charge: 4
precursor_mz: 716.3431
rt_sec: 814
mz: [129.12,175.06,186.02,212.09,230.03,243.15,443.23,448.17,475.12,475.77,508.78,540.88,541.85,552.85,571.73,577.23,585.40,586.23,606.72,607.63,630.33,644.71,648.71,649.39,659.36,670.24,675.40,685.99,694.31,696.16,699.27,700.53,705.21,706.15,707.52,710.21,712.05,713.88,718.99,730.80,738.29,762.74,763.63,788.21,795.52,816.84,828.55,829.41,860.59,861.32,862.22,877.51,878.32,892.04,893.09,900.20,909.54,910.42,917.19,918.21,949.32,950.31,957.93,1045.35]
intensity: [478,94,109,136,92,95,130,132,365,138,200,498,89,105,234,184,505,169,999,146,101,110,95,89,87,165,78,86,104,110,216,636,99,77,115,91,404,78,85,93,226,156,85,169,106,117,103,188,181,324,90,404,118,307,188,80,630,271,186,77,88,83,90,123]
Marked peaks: y1 +R (175.06); y4 +SVS (448.17); y5 +E (577.23); y6 +K (705.21); y8 +PM(ox) (949.32); y8^2+ (475.12); y9^2+ +M (540.88); y11^2+ +TD (648.71); y15^2+ (861.32); y16^2+ +P (909.54); y16^3+ (606.72); y21^3+ (816.84); b2 +AN (186.02); b6 (659.36); b7 +E (788.21); b8 +E (917.19); b9 +K (1045.35); b10^2+ +P (571.73); b16^2+ (892.04); y13^2+ or b20^3+ (762.74); precursor-H2O^4+ (712.05); b8 13C (918.21)
Suggested sequence: ANTKDEEEKPPVVETDMPM(ox)KESVSR (near certain, 98%)
Molecular formula: C118H196N32O46S2 | Calculated mass: 2861.3423 Da | Mass error: +0.4 ppm | Intensity explained: 45% | Bond coverage: 14 of 24 | Precursor neutral mass: 2861.343 Da | Residues whose order the peaks leave open: A1-N2, T3-K4, D5-E6, P11-E14, T15-D16, P18-M19, S22-S24

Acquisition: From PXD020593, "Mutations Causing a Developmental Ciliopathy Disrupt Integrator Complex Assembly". Organisms in this study: Drosophila melanogaster and Homo sapiens. The digest was prepared with trypsin. Acquired on Orbitrap Fusion. Expect fragment mass errors of up to 0.5 m/z.